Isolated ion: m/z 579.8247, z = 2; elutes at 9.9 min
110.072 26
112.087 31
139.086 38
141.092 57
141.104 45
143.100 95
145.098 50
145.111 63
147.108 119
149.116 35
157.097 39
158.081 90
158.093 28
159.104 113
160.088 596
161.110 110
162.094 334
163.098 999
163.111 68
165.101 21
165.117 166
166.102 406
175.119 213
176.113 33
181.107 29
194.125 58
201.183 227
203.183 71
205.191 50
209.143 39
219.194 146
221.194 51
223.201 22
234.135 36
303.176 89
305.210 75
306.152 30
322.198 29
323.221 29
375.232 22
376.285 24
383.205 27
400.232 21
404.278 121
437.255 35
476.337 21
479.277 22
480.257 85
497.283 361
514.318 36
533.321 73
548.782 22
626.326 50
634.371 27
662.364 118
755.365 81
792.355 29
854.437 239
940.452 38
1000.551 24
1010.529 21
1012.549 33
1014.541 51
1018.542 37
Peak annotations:
  175.119 y1
  303.176 y2
  400.232 y3
  497.283 y4
  626.326 y5
  755.365 y6
  404.278 b1
  533.321 b2
  662.364 b3
  158.093 y1-NH3
  383.205 y3-NH3
  480.257 y4-NH3
  376.285 a1
  634.371 a3
  112.087 Imm-R-NH3
  305.210 tag ion
Peptide call: (+304.21)-VEEPPQR
ID confidence: almost certain, 99%
Also possible: none
Chemical formula: C43[13C]7H83N14[15N]O16
Monoisotopic mass: 1157.6347 Da
Intensity explained: 22%
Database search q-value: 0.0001
Precursor neutral mass: 1157.635 Da
Stretches of unproven order: none

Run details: The origin of the sample is Acanthochromis polyacanthus. Sample conditions: material: whole brain; time: juvenile, 5 weeks old; extract: protein, tryptic peptides, SCX fractionated; mixed channels: control and elevated CO2 (short-term, long-term, inter-generational) for sensitive and tolerant parental phenotypes. Proteins were cut into peptides with trypsin. For these measurements the instrument was Q Exactive HF.